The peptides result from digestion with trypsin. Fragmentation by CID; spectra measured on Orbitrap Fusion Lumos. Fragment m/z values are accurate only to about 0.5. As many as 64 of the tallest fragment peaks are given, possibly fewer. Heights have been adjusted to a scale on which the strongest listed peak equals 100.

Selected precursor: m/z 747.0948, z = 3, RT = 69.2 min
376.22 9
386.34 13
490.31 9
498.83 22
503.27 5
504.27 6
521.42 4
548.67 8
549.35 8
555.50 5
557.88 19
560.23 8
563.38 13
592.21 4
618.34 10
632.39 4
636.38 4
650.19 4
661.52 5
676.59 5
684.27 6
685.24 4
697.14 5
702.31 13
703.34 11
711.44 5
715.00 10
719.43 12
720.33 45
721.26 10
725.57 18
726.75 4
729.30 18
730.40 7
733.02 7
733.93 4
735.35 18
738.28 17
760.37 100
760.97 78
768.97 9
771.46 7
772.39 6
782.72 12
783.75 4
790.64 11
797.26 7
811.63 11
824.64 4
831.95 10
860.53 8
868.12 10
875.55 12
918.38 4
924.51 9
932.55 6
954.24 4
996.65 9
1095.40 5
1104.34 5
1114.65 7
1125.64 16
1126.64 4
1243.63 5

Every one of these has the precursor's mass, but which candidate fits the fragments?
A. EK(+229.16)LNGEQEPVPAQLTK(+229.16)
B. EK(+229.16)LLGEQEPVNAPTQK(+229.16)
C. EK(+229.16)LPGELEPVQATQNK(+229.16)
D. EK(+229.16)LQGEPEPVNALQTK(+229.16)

Option C.

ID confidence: very high, 98%
Peaks accounted for: y(1) = 376.22, y(2) = 490.31, b(7)^2+ = 498.83, y(8)^2+ = 557.88, b(8)^2+ = 563.38, y(3) = 618.34, b(10)^2+ = 661.52, y(4)-NH3 = 702.31, y(4) = 719.43, b(11)^2+ = 725.57, b(12)^2+ = 760.97, b(13)^2+ or y(13)-H2O^2+ = 811.63, y(14)-H2O^2+ = 868.12, b(14)^2+ = 875.55, y(6) = 918.38, b(15)^2+ = 932.55, b(7) = 996.65, y(8) = 1114.65, b(8) = 1125.64, b(8) isotope = 1126.64, y(9) = 1243.63